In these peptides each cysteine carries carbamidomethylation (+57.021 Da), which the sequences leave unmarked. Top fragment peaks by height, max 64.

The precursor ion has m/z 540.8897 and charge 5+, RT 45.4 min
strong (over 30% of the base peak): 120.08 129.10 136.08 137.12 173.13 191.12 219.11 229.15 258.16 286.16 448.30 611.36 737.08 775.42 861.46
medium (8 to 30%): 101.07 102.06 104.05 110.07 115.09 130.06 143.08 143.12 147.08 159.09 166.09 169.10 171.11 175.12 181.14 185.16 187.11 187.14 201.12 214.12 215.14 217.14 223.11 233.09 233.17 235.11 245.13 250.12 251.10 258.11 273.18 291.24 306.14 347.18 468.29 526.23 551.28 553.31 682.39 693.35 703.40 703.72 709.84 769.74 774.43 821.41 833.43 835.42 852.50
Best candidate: VNYDTTESKLRREFEVYGPIKR (60%)
Peak labels: 175.12 y1+ | 703.40 y17+++ | 737.08 y18+++ | 214.12 b2+ | 102.06 immonium E | 120.08 immonium F | 136.08 immonium Y

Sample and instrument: This one is from Homo sapiens. Conditions of this sample: material: cell lysate; method: SILAC, Q Exactive; silac pair: MCF-10A vs MCF-7. Proteins were digested with trypsin. Frag. method: HCD.